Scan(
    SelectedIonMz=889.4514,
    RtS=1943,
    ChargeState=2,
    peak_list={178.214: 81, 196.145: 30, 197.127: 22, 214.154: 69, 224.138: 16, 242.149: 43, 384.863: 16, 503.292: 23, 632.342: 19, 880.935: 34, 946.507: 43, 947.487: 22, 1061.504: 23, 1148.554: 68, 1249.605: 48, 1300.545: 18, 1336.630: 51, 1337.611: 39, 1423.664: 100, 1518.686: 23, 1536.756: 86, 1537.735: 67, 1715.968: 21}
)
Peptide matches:
- QILSSTSDSNLESQLR, 0.99
Modified residues: none
Precursor error: +1.6 ppm
Backbone bonds with an ion: 9 of 15
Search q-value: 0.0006
Specificity: one end was not made by the enzyme
Fragment ions:
  503.292 y4
  632.342 y5
  946.507 y8
  1061.504 y9
  1148.554 y10
  1249.605 y11
  1336.630 y12
  1423.664 y13
  1536.756 y14
  242.149 b2
  224.138 b2-H2O
  214.154 a2
  880.935 p-NH3^2

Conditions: The sample was prepared from Pyropia haitanensis. The study asks how the intertidal red alga Neoporphyra haitanensis responds at the protein level to desiccation and rehydration cycling. Thalli were air-dried to set relative water contents and then rehydrated. These runs compare fully hydrated thalli with thalli dried to 5% relative water content, using label-free proteomics. Recorded for this sample: material: thalli; treatment: hydrated (control). Digestion was done with trypsin. The instrument was Orbitrap Fusion Lumos, and the fragmentation method was HCD.